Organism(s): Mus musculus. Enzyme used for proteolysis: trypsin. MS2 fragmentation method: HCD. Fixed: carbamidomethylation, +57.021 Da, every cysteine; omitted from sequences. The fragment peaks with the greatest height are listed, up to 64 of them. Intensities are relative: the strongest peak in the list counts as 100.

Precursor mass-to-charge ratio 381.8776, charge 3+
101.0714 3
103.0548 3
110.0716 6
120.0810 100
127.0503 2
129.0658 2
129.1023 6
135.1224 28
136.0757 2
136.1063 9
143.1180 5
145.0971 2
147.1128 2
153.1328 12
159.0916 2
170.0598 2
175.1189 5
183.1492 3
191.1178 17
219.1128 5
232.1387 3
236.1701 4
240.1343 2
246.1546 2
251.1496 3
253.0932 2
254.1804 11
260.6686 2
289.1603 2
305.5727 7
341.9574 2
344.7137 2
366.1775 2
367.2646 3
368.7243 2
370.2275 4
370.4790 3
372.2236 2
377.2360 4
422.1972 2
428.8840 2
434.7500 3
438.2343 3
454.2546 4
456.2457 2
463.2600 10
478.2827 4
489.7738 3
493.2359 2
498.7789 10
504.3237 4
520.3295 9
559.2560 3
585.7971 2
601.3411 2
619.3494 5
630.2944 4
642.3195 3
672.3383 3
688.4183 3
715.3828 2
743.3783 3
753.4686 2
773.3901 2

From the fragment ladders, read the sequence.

With m/z 381.8776 and charge 3+, the precursor has a neutral mass of 1142.611 Da.

y series (read from the C-terminus; start 19.018, water plus a proton):
y1 153.1328: +134.1150 = K(+6.02)
y2 254.1804: +101.0476 = T
y3 367.2646: +113.0842 = L/I
y4 504.3237: +137.0591 = H
y5 619.3494: +115.0257 = D
y6 753.4686: +134.1192 = K(+6.02)
Step from the final y ion to the whole peptide (MH+): 390.15 = a gap (residues unknown)

Partial sequence: [390.15]K(+6.02)DHLTK(+6.02). Leu and Ile weigh the same, so both are written L.

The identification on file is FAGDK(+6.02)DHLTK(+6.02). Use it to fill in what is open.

The gap of 390.15 is FAGD, calculated 390.154.
The whole peptide comes to 1142.612 Da, against 1142.611 measured.

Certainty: 99%
Marked peaks: 101.07 int(AG-CO); 110.07 imm(H); 120.08 imm(F); 129.07 int(AG); 135.12 y1-H2O; 136.11 y1-NH3; 153.13 y1; 191.12 a2; 219.11 b2; 236.17 y2-H2O; 251.15 int(HL); 253.09 int(DH); 254.18 y2; 366.18 int(DHL); 367.26 y3; 368.72 y6-NH3^2+; 377.24 y6^2+; 422.20 int(GDK(+6.02)D); 434.75 y7^2+; 454.25 y8-H2O^2+; 463.26 y8^2+; 489.77 y9-H2O^2+; 498.78 y9^2+; 504.32 y4; 601.34 y5-H2O; 619.35 y5; 753.47 y6